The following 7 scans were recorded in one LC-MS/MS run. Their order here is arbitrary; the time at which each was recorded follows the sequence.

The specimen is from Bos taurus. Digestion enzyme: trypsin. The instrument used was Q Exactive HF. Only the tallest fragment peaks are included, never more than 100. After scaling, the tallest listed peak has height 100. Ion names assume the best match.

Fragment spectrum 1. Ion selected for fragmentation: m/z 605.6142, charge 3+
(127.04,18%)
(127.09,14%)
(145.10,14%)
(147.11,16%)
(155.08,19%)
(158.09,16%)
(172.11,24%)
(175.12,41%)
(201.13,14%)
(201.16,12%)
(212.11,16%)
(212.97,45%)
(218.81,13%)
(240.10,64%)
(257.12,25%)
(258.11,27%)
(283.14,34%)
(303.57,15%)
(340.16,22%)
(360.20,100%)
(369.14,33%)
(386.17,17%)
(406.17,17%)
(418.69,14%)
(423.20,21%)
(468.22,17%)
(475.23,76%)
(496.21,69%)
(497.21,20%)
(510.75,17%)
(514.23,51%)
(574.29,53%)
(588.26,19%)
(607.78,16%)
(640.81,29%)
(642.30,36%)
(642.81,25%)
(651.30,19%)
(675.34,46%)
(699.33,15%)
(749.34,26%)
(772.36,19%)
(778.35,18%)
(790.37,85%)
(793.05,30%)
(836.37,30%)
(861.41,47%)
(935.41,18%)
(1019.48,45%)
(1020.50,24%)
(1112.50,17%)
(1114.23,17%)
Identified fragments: 127.09 = PG-CO internal | 155.08 = PG internal | 158.09 = y1-NH3+ | 175.12 = y1+ | 201.13 = TV internal | 240.10 = b2-NH3+ | 257.12 = b2+ | 258.11 = QE internal | 283.14 = QPG internal | 340.16 = PGQG internal | 360.20 = y3+ | 369.14 = b3-NH3+ | 386.17 = b3+ | 475.23 = y4+ | 496.21 = b4-H2O+ | 514.23 = b4+ | 574.29 = y5+ | 642.30 = y13-H2O++ | 675.34 = y6+ | 772.36 = y7-H2O+ | 778.35 = b7-H2O+ | 790.37 = y7+ | 861.41 = y8+ | 1019.48 = y10+
Candidates, best first:
  QQEQPGQGTADTVN(+0.98)GQR, 0.99
tR = 20.8 min

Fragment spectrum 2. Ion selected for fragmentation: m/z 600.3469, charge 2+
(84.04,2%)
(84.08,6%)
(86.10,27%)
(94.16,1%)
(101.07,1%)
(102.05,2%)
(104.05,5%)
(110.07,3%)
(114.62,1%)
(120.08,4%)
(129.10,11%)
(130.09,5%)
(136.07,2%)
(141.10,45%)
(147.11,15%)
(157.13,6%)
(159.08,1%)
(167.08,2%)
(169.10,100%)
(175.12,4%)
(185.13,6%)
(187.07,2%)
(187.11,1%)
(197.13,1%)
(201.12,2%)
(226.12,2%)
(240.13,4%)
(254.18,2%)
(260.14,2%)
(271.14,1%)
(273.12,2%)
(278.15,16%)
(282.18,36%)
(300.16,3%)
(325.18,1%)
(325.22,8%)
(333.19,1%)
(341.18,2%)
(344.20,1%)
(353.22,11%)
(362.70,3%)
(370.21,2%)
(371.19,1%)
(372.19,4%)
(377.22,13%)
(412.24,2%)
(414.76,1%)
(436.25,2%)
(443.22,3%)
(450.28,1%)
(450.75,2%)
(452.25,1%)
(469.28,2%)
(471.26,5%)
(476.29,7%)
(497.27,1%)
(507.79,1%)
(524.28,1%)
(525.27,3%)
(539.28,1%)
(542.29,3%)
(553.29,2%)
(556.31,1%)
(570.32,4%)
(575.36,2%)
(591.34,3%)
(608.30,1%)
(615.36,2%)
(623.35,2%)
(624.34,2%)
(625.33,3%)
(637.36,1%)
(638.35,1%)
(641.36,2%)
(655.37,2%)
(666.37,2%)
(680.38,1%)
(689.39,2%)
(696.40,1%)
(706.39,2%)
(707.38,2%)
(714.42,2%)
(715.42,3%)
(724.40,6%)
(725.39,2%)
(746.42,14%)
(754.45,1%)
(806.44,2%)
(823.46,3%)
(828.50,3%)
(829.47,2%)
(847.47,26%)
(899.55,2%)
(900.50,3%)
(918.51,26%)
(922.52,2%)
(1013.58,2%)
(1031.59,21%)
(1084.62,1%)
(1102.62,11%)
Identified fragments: 84.08 = imm(K-NH3) | 86.10 = imm(L/I) | 104.05 = imm(M) | 129.10 = y1-H2O+ | 130.09 = y1-NH3+ | 141.10 = a2+ | 147.11 = y1+ | 157.13 = AL-CO internal | 159.08 = TG internal | 169.10 = b2+ | 185.13 = AL internal | 254.18 = a3+ | 260.14 = y2-H2O+ | 271.14 = GNV internal | 273.12 = TGN internal | 278.15 = y2+ | 282.18 = b3+ | 325.22 = a4+ | 353.22 = b4+ | 370.21 = GNVV internal | 372.19 = TGNV internal | 377.22 = y3+ | 436.25 = b5-H2O+ | 450.75 = y9-H2O++ | 476.29 = y4+ | 507.79 = y10-NH3++ | 575.36 = y5+ | 591.34 = prec-H2O++ | 608.30 = b7-NH3+ | 625.33 = b7+ | 689.39 = y6+ | 696.40 = a8+ | 706.39 = b8-H2O+ | 707.38 = b8-NH3+ | 724.40 = b8+ | 746.42 = y7+ | 806.44 = b9-NH3+ | 823.46 = b9+ | 829.47 = y8-H2O+ | 847.47 = y8+ | 900.50 = y9-H2O+ | 918.51 = y9+ | 922.52 = b10+ | 1013.58 = y10-H2O+ | 1031.59 = y10+ | 1084.62 = y11-H2O+ | 1102.62 = y11+
Candidates, best first:
  PALATGNVVVMK, 0.99
tR = 56.3 min

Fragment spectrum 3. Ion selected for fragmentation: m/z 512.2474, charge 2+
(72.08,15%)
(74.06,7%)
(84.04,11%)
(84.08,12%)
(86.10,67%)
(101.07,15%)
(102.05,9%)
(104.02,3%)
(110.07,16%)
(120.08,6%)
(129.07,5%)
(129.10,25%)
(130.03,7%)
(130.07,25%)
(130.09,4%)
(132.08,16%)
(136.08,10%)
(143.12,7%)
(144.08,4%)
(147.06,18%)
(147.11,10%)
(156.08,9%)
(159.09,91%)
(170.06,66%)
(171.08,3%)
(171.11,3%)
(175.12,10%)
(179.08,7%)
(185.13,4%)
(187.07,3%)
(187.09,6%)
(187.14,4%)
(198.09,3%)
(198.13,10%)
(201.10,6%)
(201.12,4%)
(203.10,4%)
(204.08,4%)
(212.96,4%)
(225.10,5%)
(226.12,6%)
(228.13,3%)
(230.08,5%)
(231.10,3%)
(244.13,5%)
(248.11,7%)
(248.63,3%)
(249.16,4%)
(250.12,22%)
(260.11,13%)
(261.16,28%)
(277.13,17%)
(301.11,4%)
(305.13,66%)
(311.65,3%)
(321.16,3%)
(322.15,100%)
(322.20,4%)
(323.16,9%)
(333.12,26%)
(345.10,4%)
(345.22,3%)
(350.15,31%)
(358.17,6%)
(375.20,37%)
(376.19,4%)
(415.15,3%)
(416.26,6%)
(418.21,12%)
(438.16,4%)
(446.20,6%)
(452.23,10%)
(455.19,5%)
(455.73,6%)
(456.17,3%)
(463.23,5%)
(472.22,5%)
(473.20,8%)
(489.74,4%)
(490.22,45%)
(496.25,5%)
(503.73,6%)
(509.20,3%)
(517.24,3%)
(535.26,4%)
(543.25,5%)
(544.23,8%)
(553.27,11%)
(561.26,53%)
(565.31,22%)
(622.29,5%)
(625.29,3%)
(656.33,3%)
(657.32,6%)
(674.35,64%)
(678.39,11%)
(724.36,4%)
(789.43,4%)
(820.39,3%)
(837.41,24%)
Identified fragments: 84.08 = imm(K-NH3) | 86.10 = imm(L/I) | 129.10 = y1-H2O+ | 130.09 = y1-NH3+ | 136.08 = imm(Y) | 147.11 = y1+ | 159.09 = imm(W) | 185.13 = LA internal | 187.07 = AN(+0.98) internal | 230.08 = N(+0.98)N internal | 244.13 = y2-NH3+ | 261.16 = y2+ | 301.11 = AN(+0.98)N internal | 322.15 = a2+ | 350.15 = b2+ | 358.17 = y3-NH3+ | 375.20 = y3+ | 415.15 = AN(+0.98)NN internal | 463.23 = b3+ | 472.22 = y4-H2O+ | 473.20 = y4-NH3+ | 490.22 = y4+ | 503.73 = prec-NH3++ | 544.23 = y5-NH3+ | 561.26 = y5+ | 657.32 = y6-NH3+ | 674.35 = y6+ | 820.39 = y7-NH3+ | 837.41 = y7+
Candidates, best first:
  WYLAN(+0.98)NNK, 0.95
tR = 42.6 min

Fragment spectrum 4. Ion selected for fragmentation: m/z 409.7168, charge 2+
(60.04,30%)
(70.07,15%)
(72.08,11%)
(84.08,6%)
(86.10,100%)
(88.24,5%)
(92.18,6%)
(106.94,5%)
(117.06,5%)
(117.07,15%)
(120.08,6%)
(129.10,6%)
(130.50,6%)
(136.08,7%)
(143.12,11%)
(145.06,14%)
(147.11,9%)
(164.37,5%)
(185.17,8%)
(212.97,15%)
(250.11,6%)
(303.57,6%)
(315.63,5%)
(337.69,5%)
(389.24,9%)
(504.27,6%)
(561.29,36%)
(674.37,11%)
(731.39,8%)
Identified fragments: 60.04 = a1+ | 84.08 = imm(K-NH3) | 86.10 = imm(L/I) | 117.07 = a2+ | 129.10 = y1-H2O+ | 145.06 = b2+ | 147.11 = y1+ | 337.69 = y6++ | 389.24 = y3+ | 504.27 = y4+ | 561.29 = y5+ | 674.37 = y6+ | 731.39 = y7+
Candidates, best first:
  SGLGDLEK, 0.99
tR = 32.5 min

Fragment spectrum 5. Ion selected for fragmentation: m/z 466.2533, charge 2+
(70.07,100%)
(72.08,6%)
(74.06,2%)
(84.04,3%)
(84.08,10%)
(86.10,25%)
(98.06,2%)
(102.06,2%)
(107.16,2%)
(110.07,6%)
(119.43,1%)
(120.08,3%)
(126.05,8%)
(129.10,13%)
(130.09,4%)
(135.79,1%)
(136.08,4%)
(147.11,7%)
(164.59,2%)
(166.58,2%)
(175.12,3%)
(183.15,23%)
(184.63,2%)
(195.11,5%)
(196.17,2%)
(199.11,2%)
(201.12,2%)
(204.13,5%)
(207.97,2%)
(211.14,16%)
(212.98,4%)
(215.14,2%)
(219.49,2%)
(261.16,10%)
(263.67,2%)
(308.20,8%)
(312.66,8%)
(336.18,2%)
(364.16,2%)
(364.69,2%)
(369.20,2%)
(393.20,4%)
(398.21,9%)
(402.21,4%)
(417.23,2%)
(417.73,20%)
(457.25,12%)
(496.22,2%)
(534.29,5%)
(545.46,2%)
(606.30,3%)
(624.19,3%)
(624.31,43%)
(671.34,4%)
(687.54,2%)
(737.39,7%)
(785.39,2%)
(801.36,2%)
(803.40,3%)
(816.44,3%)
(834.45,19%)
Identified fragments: 70.07 = imm(P) | 84.04 = imm(E-H2O) | 84.08 = imm(K-NH3) | 86.10 = imm(L/I) | 102.06 = imm(E) | 110.07 = imm(H) | 129.10 = y1-H2O+ | 130.09 = y1-NH3+ | 147.11 = y1+ | 183.15 = PL-CO internal | 195.11 = b2+ | 204.13 = y2+ | 211.14 = PL internal | 261.16 = y3+ | 308.20 = b3+ | 312.66 = y6++ | 336.18 = b6++ | 364.16 = PEH internal | 364.69 = b7++ | 369.20 = y7++ | 393.20 = b8++ | 398.21 = y4+ | 417.73 = y8++ | 457.25 = prec-H2O++ | 534.29 = b5+ | 606.30 = y6-H2O+ | 624.31 = y6+ | 671.34 = b6+ | 737.39 = y7+ | 785.39 = b8+ | 816.44 = y8-H2O+ | 834.45 = y8+
Candidates, best first:
  PPLPEHGGK, 0.99
tR = 39.1 min

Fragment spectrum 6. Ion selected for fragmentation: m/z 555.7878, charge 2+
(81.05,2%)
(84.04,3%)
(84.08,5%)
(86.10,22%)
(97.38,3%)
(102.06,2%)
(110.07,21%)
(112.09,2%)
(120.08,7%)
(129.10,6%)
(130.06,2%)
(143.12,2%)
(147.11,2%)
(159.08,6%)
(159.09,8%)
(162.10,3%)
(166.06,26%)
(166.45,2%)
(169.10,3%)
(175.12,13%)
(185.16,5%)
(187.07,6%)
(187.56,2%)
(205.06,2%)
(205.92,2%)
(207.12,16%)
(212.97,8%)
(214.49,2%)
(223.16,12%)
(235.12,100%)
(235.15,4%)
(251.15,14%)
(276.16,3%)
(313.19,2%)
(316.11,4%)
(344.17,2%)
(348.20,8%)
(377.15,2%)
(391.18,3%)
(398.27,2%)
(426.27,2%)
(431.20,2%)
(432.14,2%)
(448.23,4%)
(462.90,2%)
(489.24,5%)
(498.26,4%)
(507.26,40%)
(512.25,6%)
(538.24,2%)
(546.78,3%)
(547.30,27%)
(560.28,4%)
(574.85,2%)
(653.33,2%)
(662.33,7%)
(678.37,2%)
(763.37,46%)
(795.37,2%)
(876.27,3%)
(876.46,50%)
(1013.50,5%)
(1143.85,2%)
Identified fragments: 86.10 = imm(L/I) | 110.07 = imm(H) | 112.09 = imm(R-NH3) | 159.09 = imm(W) | 175.12 = y1+ | 207.12 = a2+ | 223.16 = HI-CO internal | 235.12 = b2+ | 251.15 = HI internal | 344.17 = y2-NH3+ | 348.20 = b3+ | 431.20 = y3-NH3+ | 448.23 = y3+ | 498.26 = y8-H2O++ | 507.26 = y8++ | 546.78 = prec-H2O++ | 547.30 = y4+ | 662.33 = y5+ | 763.37 = y6+ | 876.46 = y7+
Candidates, best first:
  PHITDVSWR, 0.99
tR = 54.0 min

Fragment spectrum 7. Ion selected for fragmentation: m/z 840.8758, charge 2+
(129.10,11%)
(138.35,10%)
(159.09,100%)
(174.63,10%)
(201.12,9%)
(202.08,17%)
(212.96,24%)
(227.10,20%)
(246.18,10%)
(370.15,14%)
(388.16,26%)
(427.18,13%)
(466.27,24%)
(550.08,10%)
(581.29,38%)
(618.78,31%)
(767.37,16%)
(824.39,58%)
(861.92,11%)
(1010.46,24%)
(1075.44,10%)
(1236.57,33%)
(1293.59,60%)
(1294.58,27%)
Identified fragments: 129.10 = y1-H2O+ | 159.09 = imm(W) | 202.08 = b2+ | 227.10 = PE internal | 246.18 = y2+ | 370.15 = b3-H2O+ | 388.16 = b3+ | 427.18 = b4-H2O+ | 466.27 = y4+ | 581.29 = y5+ | 618.78 = y10++ | 767.37 = y6+ | 824.39 = y7+ | 1010.46 = y8+ | 1236.57 = y10+ | 1293.59 = y11+
Candidates, best first:
  NSWGPEWGWN(+0.98)GYVK, 0.99
tR = 73.0 min